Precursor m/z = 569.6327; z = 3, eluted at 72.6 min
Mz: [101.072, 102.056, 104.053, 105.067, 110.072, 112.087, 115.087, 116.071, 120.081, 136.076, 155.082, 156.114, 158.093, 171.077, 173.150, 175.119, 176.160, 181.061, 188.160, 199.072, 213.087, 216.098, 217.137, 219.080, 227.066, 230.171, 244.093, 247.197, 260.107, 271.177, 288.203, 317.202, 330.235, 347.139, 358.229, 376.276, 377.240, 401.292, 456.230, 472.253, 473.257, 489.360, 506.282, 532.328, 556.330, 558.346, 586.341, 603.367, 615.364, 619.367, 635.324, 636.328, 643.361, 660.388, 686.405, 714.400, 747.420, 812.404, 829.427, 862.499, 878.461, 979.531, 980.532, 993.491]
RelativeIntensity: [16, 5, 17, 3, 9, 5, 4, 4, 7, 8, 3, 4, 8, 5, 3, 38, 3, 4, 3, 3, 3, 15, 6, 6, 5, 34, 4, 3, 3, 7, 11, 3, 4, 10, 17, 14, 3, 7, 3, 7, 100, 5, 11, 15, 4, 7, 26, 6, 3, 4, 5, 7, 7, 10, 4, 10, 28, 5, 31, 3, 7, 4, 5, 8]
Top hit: [+229.1629]-QDLQDMSQMILR, 0.99
Modifications: a TMT 6/10/11-plex tag on the N-terminus
Formula: C68[13C]4H124N19[15N]O23S2
Calculated mass: 1705.8694 Da
Bonds covered: 11 of 11
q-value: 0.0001
Source protein: Protein-arginine deiminase type-2 (Padi2, Q08642)
Observed mass: 1705.876 Da
Residues whose order the peaks leave open: none
Peak identities: 101.072 is immonium Q | 104.053 is immonium M | 112.087 is immonium R-NH3 | 158.093 is y1-NH3 | 175.119 is y1 | 216.098 is internal SQ | 219.080 is internal MS | 230.171 is intact tag | 244.093 is internal QD | 260.107 is internal QM | 271.177 is y2-NH3 | 288.203 is y2 | 330.235 is a1 | 347.139 is internal MSQ | 358.229 is b1 | 401.292 is y3 | 456.230 is b2-NH3 | 473.257 is b2 | 532.328 is y4 | 558.346 is a3 | 586.341 is b3 | 643.361 is y5-NH3 | 660.388 is y5 | 686.405 is a4 | 714.400 is b4 | 747.420 is y6 | 812.404 is b5-NH3 | 829.427 is b5 | 878.461 is y7 | 993.491 is y8

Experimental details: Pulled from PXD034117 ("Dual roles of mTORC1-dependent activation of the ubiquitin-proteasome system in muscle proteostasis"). Sample: Mus musculus. Conditions of this sample: material: skeletal muscle. Proteolysis was carried out with trypsin. Instrument used: Q Exactive HF.